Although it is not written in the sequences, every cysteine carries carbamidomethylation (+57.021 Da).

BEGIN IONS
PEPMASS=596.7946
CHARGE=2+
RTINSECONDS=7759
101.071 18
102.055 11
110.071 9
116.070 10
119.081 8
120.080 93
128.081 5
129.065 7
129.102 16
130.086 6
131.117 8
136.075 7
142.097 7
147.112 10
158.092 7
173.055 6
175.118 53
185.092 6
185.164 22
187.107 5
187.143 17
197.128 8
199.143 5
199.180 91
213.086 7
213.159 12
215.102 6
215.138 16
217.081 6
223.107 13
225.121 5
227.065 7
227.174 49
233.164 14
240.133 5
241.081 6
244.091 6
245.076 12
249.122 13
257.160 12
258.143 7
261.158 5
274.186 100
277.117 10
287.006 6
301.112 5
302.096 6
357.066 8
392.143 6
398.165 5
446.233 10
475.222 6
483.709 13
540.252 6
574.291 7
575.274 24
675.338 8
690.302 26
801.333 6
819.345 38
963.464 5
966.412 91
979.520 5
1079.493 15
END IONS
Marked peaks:
* 102.06 = immonium E
* 120.08 = immonium F
* 158.09 = y1-NH3
* 173.06 = int. GD
* 175.12 = y1
* 187.11 = int. DV-CO
* 199.18 = a2
* 215.10 = int. DV
* 217.08 = int. ED-CO
* 227.07 = int. ED-H2O
* 227.17 = b2
* 233.16 = int. LF-CO
* 245.08 = int. ED
* 249.12 = int. FE-CO
* 257.16 = y2-NH3
* 261.16 = int. LF
* 274.19 = y2
* 277.12 = int. FE
* 302.10 = int. DEG
* 392.14 = int. FED
* 446.23 = y4
* 483.71 = y8++
* 540.25 = y9++
* 575.27 = y5
* 690.30 = y6
* 801.33 = y7-H2O
* 819.35 = y7
* 966.41 = y8
* 1079.49 = y9
Sequences that fit: {"ILFEDEGDVR": "99%"}
Formula: C52H81N13O19
Monoisotopic mass: 1191.5772 Da
Precursor mass error: -2.1 ppm
Intensity explained: 71%
Cleavages seen: 8 of 9
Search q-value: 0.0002
Precursor neutral mass: 1191.575 Da
Stretches of unproven order: G7-D8

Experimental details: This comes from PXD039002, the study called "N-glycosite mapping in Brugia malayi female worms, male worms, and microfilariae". The sample derives from Brugia malayi. Sample details: material: whole worms; time: adult male; treatment: PNGase F deglycosylation in 18O water; extract: total tryptic peptides (no enrichment). The sample was digested using trypsin. Mass spectrometer: Q Exactive.